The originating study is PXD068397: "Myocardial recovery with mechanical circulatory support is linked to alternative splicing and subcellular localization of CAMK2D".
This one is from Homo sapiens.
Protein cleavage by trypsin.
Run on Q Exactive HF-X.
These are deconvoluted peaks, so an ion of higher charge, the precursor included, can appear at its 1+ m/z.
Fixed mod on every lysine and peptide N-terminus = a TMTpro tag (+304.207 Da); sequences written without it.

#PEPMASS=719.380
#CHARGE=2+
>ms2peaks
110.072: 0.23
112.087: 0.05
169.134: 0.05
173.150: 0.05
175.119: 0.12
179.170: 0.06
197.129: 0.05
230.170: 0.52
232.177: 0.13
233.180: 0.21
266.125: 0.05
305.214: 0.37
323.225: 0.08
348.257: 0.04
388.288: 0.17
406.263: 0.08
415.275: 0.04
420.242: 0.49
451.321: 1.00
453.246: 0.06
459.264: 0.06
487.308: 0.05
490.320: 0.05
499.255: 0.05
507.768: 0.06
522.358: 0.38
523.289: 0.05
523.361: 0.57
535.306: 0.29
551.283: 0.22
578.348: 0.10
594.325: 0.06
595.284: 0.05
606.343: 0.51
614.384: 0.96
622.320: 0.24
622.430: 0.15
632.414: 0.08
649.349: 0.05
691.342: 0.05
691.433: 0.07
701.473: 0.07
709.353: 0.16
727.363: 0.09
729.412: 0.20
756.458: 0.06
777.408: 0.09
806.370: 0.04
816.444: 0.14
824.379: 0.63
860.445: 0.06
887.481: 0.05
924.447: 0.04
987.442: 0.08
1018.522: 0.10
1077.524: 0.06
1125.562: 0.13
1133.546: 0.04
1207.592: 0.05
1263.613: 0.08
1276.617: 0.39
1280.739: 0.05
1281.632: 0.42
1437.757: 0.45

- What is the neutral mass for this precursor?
  1436.745 Da, where the mass equals 2 times (m/z − 1.00728).

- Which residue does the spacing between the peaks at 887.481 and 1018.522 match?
  The two peaks differ by 131.041; this matches methionine (M), residue mass 131.040.

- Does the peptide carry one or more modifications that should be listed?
  Yes. What should be reported: deamidation on N5.

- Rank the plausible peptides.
  * DMASN(+0.98)YK | 0.99

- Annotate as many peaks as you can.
  451.321 = y1; 614.384 = y2; 729.412 = y3; 816.444 = y4; 887.481 = y5; 1018.522 = y6; 420.242 = b1; 551.283 = b2; 622.320 = b3; 709.353 = b4; 824.379 = b5; 987.442 = b6; 691.342 = b4-H2O; 806.370 = b5-H2O; 523.289 = a2; 594.325 = a3; 1437.757 = prec; 305.214 = tag ion